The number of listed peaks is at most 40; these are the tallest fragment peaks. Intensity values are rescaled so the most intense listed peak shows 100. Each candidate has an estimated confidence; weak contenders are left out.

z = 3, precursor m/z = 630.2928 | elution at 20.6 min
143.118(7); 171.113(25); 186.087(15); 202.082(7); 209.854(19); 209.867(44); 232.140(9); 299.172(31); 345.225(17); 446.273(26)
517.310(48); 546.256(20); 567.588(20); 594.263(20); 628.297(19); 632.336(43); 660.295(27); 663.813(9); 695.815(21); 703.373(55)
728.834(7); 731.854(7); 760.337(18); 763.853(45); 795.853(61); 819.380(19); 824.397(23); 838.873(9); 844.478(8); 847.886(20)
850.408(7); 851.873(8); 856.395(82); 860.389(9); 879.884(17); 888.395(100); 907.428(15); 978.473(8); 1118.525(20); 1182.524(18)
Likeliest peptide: IGQAEAHGM(+15.99)AGM(+15.99)ADATLGR (prob. 99%)
Molecular formula: C75H125N25O28S2; Calculated monoisotopic mass: 1887.8567 Da; Precursor error: -0.1 ppm; Matched intensity: 76%; Bonds covered: 16 of 18; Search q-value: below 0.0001; Source protein: Alpha/beta fold hydrolase (H16_A0147, Q0KFC2); Organism: Cupriavidus necator; Residues whose order the peaks leave open: G8-M9, G18-R19
Fragment ions: 143.118 = a2 | 171.113 = b2 | 186.087 = internal-GQ | 232.140 = y2 | 299.172 = b3 | 345.225 = y3 | 446.273 = y4 | 517.310 = y5 | 628.297 = y13-CH4SO++ | 632.336 = y6 | 660.295 = y13++ | 663.813 = y14-CH4SO++ | 695.815 = y14++ | 703.373 = y7 | 760.337 = y15++ | 763.853 = y16-CH4SO++ | 795.853 = y16++ | 850.408 = y8 | 856.395 = y18-CH4SO++ | 879.884 = y18-NH3++ | 888.395 = y18++ | 907.428 = y9 | 978.473 = y10 | 1118.525 = y12-CH4SO | 1182.524 = y12

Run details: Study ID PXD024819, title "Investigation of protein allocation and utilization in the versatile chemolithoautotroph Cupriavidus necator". Derived from Cupriavidus necator H16. Recorded for this sample: strain: H16 (DSM 428); genome: GCA_000009285.2; material: whole cells; setting: chemostat steady state; medium: minimal medium, ammonium limitation (fructose carbon source); dilution rate: 0.25 per hour. enzyme=trypsin. Instrument: Q Exactive HF; fragmentation: HCD.